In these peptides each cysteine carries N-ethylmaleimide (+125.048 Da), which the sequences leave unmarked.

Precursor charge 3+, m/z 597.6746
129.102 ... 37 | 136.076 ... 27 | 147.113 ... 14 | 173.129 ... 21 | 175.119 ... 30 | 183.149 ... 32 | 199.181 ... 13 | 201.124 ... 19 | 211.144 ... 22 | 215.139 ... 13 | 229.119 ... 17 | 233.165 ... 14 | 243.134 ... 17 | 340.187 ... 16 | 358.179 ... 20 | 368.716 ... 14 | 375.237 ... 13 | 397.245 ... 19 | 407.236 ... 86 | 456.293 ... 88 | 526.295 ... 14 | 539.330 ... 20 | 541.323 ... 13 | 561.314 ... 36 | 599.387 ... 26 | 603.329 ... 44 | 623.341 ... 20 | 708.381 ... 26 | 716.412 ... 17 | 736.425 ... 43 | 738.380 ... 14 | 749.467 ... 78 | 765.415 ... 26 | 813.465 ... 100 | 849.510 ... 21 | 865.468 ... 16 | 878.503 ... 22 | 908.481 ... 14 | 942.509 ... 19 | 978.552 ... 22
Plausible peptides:
* [Delta:H(2)C(2)]-LKEPELLEPLM[Oxidation]PAIR, probability 0.80
Neutral mass: 1790.002 Da
Explained peaks: y1 (175.12); int(PL-CO) (183.15); int(PL) (211.14); int(EL-CO) (215.14); int(EL) (243.13); int(PEL) (340.19); int(PLM[Oxidation]) (358.18); b6(2+) (368.72); y7-CH4SO(2+) (375.24); b3 (397.25); y7(2+) (407.24); y4 (456.29); y5-CH4SO (539.33); y5 (603.33); b5 (623.34); b12-NH3(2+) (708.38); y6 (716.41); b6 (736.43); y7-CH4SO (749.47); y7 (813.47); b7 (849.51); y8 (942.51); b8 (978.55)

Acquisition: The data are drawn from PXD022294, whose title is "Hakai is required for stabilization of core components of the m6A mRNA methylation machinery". The sample was prepared from Drosophila melanogaster. Conditions of this sample: strain: S2R+; material: cells; genotype: control knockdown (lacZ dsRNA). Digested with trypsin. Precursors were fragmented using HCD; instrument: Q Exactive Plus.